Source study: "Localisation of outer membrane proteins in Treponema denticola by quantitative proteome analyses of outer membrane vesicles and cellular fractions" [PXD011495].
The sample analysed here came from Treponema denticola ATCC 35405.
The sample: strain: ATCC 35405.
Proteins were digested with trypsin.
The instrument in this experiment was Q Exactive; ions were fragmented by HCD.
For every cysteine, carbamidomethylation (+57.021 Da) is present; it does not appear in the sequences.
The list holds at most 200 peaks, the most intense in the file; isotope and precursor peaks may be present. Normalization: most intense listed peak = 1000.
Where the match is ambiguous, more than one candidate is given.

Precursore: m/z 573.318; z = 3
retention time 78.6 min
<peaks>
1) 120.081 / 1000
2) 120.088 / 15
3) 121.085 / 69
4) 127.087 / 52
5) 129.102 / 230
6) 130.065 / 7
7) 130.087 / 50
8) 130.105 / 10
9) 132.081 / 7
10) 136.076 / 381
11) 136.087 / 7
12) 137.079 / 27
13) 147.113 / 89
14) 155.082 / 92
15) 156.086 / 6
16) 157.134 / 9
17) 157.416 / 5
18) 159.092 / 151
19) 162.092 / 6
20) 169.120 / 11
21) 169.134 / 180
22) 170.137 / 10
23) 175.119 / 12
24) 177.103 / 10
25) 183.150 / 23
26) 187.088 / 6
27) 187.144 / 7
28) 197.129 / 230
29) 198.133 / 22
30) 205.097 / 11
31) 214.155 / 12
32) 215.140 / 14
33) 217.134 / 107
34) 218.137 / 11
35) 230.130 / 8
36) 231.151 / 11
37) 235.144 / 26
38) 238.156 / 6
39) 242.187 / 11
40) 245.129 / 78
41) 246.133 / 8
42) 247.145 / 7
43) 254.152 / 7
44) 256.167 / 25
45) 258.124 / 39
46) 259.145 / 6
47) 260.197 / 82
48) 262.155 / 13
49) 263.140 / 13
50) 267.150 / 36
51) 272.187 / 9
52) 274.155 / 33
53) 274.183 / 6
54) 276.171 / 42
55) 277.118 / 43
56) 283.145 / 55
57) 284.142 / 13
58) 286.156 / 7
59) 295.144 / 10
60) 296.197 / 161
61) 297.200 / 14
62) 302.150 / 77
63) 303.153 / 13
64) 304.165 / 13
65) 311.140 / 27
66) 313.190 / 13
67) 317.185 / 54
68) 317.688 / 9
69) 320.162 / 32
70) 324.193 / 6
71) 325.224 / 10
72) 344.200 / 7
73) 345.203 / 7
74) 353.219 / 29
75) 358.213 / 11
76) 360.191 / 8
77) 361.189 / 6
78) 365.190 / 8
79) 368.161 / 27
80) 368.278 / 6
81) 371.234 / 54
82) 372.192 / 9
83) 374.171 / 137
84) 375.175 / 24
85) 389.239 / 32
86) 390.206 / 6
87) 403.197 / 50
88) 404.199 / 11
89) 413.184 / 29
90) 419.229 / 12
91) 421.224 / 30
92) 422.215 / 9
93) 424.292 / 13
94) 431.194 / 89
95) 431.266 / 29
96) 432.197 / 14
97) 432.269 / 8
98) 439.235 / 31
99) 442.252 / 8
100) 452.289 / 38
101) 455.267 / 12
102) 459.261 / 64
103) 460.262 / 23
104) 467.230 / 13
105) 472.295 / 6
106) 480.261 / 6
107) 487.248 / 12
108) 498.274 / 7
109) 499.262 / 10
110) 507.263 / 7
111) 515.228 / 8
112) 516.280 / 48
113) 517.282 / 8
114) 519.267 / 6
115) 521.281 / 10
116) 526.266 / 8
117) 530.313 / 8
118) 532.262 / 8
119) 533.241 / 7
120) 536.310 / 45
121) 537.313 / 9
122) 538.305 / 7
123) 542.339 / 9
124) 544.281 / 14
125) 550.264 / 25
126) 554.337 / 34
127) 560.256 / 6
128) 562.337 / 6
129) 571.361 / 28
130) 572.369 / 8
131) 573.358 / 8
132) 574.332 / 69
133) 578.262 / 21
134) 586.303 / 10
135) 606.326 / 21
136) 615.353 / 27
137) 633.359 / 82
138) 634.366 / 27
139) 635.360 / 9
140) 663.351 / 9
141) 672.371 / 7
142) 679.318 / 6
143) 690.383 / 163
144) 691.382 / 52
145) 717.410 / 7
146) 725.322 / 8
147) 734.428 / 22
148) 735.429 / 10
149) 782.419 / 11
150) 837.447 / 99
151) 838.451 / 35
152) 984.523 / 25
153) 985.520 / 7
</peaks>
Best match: FKPVVYFFGPFEIK - 99%
Modifications: none
Elemental formula: C90H124N16O18
Calculated mass: 1716.9280 Da
Backbone bonds with an ion: 11 of 13
Species: Treponema denticola
Neutral mass: 1716.932 Da
Annotation: immonium F = 120.081, immonium F iso1 = 121.085, internal GP-28 = 127.087, y1-18 = 129.102, y1-17 = 130.087, y1-18 iso1 = 130.105, immonium Y = 136.076, immonium Y iso1 = 137.079, y1 = 147.113, internal GP = 155.082, internal GP iso1 = 156.086, internal PV-28 = 169.134, internal PV-28 iso1 = 170.137, internal FG-28 = 177.103, internal PV = 197.129, internal PV iso1 = 198.133, internal FG = 205.097, internal PF-28 = 217.134, internal PF-28 iso1 = 218.137, internal VY-28 = 235.144, y2-18 = 242.187, internal PF = 245.129, internal PF iso1 = 246.133, b2-17 = 259.145, y2 = 260.197, internal VY = 263.140, internal FF-28 = 267.150, b2 = 276.171, internal FE = 277.118, internal YF-28 = 283.145, internal FF = 295.144, internal PVV = 296.197, internal PVV iso1 = 297.200, internal FGP = 302.150, internal FGP iso1 = 303.153, internal YF = 311.140, y5^2 = 317.185, y5^2 iso1 = 317.688, internal KPV = 325.224, y3-18 = 371.234, internal FEI-18 = 372.192, internal PFE = 374.171, internal PFE iso1 = 375.175, y3 = 389.239, internal FEI = 390.206, y7^2 = 419.229, internal KPVV = 424.292, internal GPFE = 431.194, internal GPFE iso1 = 432.197, b4-17 = 455.267, internal PVVY = 459.261, internal PVVY iso1 = 460.262, b4 = 472.295, internal YFFG = 515.228, y4 = 536.310, y4 iso1 = 537.313, b5-17 = 554.337, b5 = 571.361, b5 iso1 = 572.369, internal PVVYF = 606.326, y5-18 = 615.353, y5 = 633.359, y5 iso1 = 634.366, y6-18 = 672.371, y6 = 690.383, y6 iso1 = 691.382, b6 = 734.428, b6 iso1 = 735.429, y7 = 837.447, y7 iso1 = 838.451, y8 = 984.523, y8 iso1 = 985.520